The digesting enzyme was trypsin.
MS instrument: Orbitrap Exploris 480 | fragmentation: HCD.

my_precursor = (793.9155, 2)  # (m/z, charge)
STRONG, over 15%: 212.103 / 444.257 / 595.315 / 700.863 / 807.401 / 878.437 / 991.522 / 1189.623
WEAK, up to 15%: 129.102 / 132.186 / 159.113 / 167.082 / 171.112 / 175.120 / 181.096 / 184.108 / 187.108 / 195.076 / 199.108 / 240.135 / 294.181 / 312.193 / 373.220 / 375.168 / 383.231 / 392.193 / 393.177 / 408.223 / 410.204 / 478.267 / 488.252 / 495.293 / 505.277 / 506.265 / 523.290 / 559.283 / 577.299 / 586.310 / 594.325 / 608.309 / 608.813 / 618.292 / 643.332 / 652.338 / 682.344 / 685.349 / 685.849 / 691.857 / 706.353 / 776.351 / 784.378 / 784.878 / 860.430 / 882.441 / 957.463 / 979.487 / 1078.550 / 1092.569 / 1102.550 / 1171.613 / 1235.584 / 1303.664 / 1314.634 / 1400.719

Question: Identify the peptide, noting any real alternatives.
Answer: SVPNPTIATFDAPTR [99%]

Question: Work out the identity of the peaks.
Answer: y1 175.120, y3 373.220, y4 444.257, y5 559.283, y6 706.353, y7 807.401, y8 878.437, y9 991.522, y10 1092.569, y11 1189.623, y11^2+ 595.315, y12 1303.664, y12^2+ 652.338, y13 1400.719, y13^2+ 700.863, b2 187.108, y8-H2O 860.430, y11-H2O 1171.613, y11-H2O^2+ 586.310, y12-H2O^2+ 643.332, y13-H2O^2+ 691.857, a2 159.113, PT-CO internal 171.112, PT-H2O internal 181.096, PN-CO internal 184.108, PT internal 199.108, PN internal 212.103, PTI-H2O internal 294.181, PTI internal 312.193, PTIA internal 383.231, VPNP internal 408.223, PNPT internal 410.204, PNPTI internal 523.290, PNPTIA internal 594.325

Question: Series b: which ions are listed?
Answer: b2.

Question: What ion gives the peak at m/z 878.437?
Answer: The peak at m/z 878.437 is assigned to y8, which represents the last 8 residues (ATFDAPTR), charge 1+.